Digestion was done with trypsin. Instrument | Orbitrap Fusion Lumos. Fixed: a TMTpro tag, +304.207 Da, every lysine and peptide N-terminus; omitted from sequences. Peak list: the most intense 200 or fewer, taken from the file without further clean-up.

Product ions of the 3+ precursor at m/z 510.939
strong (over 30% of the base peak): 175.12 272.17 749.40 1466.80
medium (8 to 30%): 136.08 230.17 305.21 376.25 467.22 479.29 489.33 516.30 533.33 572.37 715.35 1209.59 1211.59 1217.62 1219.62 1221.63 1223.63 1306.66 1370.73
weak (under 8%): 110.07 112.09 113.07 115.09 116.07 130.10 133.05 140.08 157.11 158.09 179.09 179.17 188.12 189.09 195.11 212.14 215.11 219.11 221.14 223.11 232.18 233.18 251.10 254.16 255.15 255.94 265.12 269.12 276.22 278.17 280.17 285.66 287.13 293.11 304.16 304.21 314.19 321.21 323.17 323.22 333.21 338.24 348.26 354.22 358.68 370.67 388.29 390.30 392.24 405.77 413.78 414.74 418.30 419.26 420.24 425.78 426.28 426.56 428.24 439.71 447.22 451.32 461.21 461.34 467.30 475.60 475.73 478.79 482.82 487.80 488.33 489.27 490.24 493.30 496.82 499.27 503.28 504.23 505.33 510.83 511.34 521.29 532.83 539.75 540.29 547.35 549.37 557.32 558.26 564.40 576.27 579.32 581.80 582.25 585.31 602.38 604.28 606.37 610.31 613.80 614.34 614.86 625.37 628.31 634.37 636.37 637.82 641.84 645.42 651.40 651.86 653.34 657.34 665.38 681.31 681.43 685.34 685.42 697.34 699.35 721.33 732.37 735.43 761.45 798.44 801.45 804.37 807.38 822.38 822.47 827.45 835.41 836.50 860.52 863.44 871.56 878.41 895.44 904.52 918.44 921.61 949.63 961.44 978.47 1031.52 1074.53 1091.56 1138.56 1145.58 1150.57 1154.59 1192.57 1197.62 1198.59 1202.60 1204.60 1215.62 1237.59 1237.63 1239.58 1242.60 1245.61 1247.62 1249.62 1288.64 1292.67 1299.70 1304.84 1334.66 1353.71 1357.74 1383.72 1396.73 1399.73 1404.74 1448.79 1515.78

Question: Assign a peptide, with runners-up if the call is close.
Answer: ALM(ox)YSEANRR
Confidence: 99%
Competing matches: nothing close

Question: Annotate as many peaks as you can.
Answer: y1 175.12; y4 516.30; y5++ 323.17; y6 732.37; y7 895.44; b1 376.25; b2 489.33; b3 636.37; y1-H2O 157.11; y1-NH3 158.09; y2-NH3 314.19; y3-NH3 428.24; y4-NH3 499.27; y5-NH3 628.31; y6-NH3 715.35; y7-NH3 878.41; y7-NH3++ 439.71; y8-CH4SO 978.47; y9-CH4SO 1091.56; b3-CH4SO 572.37; b4-CH4SO 735.43; b5-CH4SO 822.47; a1 348.26; a2 461.34; Imm-R-NH3 112.09; Imm-Y 136.08; tag ion 305.21

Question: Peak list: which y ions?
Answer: y1, y4, y5, y6 and y7.